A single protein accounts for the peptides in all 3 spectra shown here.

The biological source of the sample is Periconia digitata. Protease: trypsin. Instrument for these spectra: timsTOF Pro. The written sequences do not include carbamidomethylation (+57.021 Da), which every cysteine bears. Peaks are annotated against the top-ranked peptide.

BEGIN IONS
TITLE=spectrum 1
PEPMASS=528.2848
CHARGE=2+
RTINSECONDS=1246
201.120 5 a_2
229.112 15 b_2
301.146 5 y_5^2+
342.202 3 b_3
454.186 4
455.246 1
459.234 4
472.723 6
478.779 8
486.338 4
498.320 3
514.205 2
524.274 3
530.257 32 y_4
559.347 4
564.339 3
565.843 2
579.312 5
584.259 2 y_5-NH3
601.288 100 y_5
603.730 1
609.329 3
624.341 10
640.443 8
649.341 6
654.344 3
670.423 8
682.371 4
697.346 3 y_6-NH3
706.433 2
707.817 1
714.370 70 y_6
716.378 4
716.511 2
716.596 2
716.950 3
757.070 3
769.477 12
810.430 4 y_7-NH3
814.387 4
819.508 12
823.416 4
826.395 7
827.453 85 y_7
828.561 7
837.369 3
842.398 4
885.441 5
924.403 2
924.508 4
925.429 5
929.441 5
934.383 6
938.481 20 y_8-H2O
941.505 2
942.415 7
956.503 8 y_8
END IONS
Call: VELIAPEER
ID confidence: near certain, 99%
Lower-ranked matches: nothing close

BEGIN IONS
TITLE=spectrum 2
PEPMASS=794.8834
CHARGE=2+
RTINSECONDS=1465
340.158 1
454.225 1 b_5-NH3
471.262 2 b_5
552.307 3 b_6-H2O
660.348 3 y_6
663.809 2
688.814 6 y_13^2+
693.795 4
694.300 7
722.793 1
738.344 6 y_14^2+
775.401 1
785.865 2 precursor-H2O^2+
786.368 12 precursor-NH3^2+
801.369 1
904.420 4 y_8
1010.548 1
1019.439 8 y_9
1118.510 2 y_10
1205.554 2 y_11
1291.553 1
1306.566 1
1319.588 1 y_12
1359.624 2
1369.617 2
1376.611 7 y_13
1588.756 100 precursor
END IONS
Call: LVGNSVDEDGDIIDK
ID confidence: near certain, 99%
Lower-ranked matches: nothing close

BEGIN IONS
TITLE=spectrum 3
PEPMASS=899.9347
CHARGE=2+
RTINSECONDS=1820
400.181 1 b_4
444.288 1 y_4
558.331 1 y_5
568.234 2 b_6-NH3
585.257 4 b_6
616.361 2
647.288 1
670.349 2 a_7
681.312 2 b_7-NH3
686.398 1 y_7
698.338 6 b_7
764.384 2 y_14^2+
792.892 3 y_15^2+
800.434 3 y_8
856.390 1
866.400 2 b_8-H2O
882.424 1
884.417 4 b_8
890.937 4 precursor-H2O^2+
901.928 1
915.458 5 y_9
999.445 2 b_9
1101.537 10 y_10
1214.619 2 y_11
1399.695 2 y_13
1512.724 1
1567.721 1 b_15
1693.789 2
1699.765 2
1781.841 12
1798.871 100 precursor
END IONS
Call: VDGQGQIWDNAGNVIGR
ID confidence: near certain, 99%
Lower-ranked matches: nothing close

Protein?
DUF6987 domain-containing protein (PDIGIT_LOCUS2175, A0A9W4U4K5).